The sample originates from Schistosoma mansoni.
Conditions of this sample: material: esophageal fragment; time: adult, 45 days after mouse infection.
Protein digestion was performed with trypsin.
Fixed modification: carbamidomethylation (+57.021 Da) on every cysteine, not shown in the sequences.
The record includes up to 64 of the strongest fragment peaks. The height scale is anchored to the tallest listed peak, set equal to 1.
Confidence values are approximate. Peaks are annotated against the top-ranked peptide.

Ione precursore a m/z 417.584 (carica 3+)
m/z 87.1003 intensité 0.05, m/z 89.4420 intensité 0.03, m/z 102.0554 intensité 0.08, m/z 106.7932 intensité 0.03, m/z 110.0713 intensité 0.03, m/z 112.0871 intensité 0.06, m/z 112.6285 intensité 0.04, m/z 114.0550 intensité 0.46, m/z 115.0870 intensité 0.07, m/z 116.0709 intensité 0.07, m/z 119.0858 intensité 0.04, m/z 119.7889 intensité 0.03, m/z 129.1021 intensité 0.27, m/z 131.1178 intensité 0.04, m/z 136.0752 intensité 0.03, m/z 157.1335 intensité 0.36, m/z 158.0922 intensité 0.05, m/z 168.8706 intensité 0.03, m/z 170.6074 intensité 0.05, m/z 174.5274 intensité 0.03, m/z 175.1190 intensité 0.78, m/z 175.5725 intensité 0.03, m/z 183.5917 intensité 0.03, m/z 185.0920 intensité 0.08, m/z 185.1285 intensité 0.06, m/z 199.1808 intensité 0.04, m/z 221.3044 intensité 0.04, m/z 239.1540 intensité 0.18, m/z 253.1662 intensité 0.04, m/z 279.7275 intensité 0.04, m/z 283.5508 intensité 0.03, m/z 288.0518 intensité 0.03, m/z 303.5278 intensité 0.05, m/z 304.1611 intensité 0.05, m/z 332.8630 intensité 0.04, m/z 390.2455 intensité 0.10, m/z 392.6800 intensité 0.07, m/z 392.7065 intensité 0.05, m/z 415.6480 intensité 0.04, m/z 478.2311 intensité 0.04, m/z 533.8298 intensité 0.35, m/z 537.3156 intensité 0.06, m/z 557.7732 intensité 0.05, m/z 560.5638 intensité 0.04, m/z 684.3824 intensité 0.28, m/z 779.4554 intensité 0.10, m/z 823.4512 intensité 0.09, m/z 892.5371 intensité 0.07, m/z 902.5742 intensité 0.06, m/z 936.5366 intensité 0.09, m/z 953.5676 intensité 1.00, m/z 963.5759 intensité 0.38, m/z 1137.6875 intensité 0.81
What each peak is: [(175.1190, "y(1)+"), (390.2455, "y(3)+"), (537.3156, "y(4)+"), (684.3824, "y(5)+"), (953.5676, "y(7)+"), (533.8298, "y(8)++"), (1137.6875, "y(9)+"), (114.0550, "b(1)+"), (185.0920, "b(2)+"), (158.0922, "y(1)-NH3+"), (823.4512, "y(6)-NH3+"), (936.5366, "y(7)-NH3+"), (157.1335, "int(AI-CO)"), (185.1285, "int(AI)"), (112.0871, "R-NH3 immonium")]
Best match: (+42.01)-AAIIRFFSKR 99%
Elemental formula: C59H95N17O13 | Bond coverage: 7 of 9 | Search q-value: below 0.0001 | Residues the ladder does not order: I4-R5, S8-K9